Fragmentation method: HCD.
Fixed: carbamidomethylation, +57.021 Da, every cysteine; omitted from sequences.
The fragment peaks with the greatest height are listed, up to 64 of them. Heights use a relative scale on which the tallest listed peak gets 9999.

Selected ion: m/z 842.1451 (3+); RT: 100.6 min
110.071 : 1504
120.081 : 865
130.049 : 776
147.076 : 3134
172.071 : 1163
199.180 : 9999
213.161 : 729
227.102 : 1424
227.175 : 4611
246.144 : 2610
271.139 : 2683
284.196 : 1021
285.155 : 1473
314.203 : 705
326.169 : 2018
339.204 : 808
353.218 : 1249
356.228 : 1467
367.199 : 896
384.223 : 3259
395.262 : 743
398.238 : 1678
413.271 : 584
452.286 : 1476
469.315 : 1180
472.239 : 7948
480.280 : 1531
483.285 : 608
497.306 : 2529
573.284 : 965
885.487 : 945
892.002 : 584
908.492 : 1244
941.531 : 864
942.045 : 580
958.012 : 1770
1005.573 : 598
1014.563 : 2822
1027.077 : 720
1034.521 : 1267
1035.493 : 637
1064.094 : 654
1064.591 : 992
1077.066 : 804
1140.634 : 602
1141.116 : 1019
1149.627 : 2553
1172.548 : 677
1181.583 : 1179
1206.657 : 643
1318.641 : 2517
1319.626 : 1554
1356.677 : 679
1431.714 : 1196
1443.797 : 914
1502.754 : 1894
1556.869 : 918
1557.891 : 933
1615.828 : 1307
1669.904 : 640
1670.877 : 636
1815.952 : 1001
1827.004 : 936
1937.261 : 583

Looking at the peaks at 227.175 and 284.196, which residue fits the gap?
The separation is 57.021, consistent with glycine (G) at residue mass 57.021.

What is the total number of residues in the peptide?
23 amino acid residues.

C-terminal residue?
Q, glutamine.

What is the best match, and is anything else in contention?
LLGNVLVTVLAIHFGKEFTPEVQ [99%]

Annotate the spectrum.
- 110.071: immonium H
- 120.081: immonium F
- 130.049: y1-17
- 147.076: y1
- 172.071: int GN
- 199.180: a2
- 213.161: int VL
- 227.102: int PE
- 227.175: b2
- 246.144: y2
- 271.139: int GNV
- 284.196: b3
- 285.155: int LGN
- 326.169: int PEV
- 384.223: int LGNV
- 398.238: b4
- 469.315: a5
- 472.239: y4
- 480.280: b5-17
- 497.306: b5
- 573.284: y5
- 908.492: y16^2+
- 958.012: y17^2+
- 1014.563: y18^2+
- 1027.077: b19^2+
- 1034.521: y9
- 1064.094: y19^2+
- 1064.591: y19^2+ isotope
- 1140.634: y21-18^2+
- 1141.116: y21-17^2+
- 1149.627: y21^2+
- 1181.583: y10
- 1318.641: y11
- 1431.714: y12
- 1502.754: y13
- 1615.828: y14
- 1815.952: y16